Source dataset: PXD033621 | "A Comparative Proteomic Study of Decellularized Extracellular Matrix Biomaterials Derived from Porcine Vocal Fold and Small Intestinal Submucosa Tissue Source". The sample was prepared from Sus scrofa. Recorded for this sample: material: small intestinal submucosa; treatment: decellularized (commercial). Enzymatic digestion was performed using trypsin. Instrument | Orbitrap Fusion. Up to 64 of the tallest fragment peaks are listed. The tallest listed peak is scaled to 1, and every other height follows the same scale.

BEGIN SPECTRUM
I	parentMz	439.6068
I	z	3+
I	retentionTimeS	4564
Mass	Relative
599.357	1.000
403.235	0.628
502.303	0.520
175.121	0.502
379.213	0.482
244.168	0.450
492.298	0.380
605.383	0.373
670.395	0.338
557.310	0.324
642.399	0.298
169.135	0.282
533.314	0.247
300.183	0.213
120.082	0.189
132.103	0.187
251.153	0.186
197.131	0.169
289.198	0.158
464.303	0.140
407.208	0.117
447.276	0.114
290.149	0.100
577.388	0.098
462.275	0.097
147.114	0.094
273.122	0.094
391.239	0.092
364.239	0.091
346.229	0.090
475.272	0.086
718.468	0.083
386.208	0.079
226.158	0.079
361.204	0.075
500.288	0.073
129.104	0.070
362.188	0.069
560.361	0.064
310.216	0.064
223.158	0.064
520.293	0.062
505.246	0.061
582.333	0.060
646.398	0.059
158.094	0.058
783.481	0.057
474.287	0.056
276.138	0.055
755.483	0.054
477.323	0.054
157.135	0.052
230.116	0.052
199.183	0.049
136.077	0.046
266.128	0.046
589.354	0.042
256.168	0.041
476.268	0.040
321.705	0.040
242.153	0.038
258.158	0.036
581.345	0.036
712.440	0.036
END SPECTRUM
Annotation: y1+ +R at 175.121, y2+ +D at 290.149, y3+ +L at 403.235, y4+ +V at 502.303, y5+ +P at 599.357, y5++ at 300.183, y6+ +L at 712.440, b2+ +LQ at 242.153, b3+ +H at 379.213, b4+ +L at 492.298, b5+ +L at 605.383, b6+ +L at 718.468, y1-NH3+ at 158.094, y2-NH3+ at 273.122, y3-NH3+ at 386.208, y5-H2O+ at 581.345, y5-NH3+ at 582.333, b3-H2O+ at 361.204, b3-NH3+ at 362.188, b4-H2O+ at 474.287, b4-NH3+ at 475.272, a4+ at 464.303, a5+ at 577.388, int(PV-CO) at 169.135, int(PV) at 197.131, int(HL-CO) at 223.158, int(HL) at 251.153, int(QH) at 266.128, int(LPV) at 310.216, int(HLL) at 364.239, int(HLLL) at 477.323
Rank 1: LQHLLLPVLDR (99%)
Modifications: none
Calculated monoisotopic mass: 1315.7976 Da
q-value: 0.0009
Precursor neutral mass: 1315.799 Da
Order not shown by the fragments: L1-Q2